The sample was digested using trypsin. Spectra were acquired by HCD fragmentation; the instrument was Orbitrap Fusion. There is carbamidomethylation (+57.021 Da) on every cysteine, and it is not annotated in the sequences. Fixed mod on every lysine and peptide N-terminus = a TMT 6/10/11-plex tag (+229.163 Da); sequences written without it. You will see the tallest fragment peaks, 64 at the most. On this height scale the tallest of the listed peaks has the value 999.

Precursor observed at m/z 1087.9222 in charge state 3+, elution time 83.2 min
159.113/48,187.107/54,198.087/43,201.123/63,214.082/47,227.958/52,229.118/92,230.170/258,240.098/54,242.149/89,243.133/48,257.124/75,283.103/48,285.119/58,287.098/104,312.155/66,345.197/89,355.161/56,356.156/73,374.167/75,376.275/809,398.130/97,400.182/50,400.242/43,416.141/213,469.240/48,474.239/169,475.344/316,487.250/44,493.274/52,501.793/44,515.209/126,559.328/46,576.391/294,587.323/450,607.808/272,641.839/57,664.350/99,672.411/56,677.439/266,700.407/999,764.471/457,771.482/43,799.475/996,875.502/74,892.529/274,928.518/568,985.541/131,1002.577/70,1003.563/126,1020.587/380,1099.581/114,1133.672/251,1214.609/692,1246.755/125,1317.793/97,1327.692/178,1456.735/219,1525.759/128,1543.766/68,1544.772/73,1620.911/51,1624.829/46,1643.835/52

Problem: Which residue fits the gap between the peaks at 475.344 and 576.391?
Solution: A gap of 101.047 fits threonine (T), residue mass 101.048.

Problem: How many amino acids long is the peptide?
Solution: Residue count: 27.

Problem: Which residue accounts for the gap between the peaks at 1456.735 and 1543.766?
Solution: The spacing of 87.031 matches serine (S), whose residue mass is 87.032.

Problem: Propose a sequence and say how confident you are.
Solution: DELIVEGNDIESVSGSAALIQQSTTVK
Estimated confidence: 99%
Close rivals: none close

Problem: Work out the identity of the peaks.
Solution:
m/z 376.28: y1
m/z 475.34: y2
m/z 576.39: y3
m/z 677.44: y4
m/z 764.47: y5
m/z 892.53: y6
m/z 1020.59: y7
m/z 1133.67: y8
m/z 1246.76: y9
m/z 1317.79: y10
m/z 345.20: b1
m/z 474.24: b2
m/z 587.32: b3
m/z 700.41: b4
m/z 799.48: b5
m/z 928.52: b6
m/z 985.54: b7
m/z 1099.58: b8
m/z 1214.61: b9
m/z 1327.69: b10
m/z 1456.74: b11
m/z 1543.77: b12
m/z 875.50: y6-17
m/z 1002.58: y7-18
m/z 1003.56: y7-17
m/z 501.79: y7-18^2+
m/z 1525.76: b12-18
m/z 1624.83: b13-18
m/z 559.33: a3
m/z 672.41: a4
m/z 771.48: a5
m/z 159.11: internal SV-28
m/z 187.11: internal SV
m/z 201.12: internal TV
m/z 229.12: internal VE
m/z 242.15: internal IQ
m/z 243.13: internal EL
m/z 257.12: internal QQ
m/z 287.10: internal GND
m/z 400.18: internal VEGN
m/z 416.14: internal EGND
m/z 230.17: cleaved tag
m/z 1544.77: b12 M+1

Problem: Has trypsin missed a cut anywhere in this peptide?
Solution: The peptide contains none.

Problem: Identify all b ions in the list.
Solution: b1, b2, b3, b4, b5, b6, b7, b8, b9, b10, b11 and b12.

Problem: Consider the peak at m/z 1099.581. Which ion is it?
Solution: m/z 1099.581 is labelled b8, which refers to the first 8 residues (DELIVEGN), charge 1+.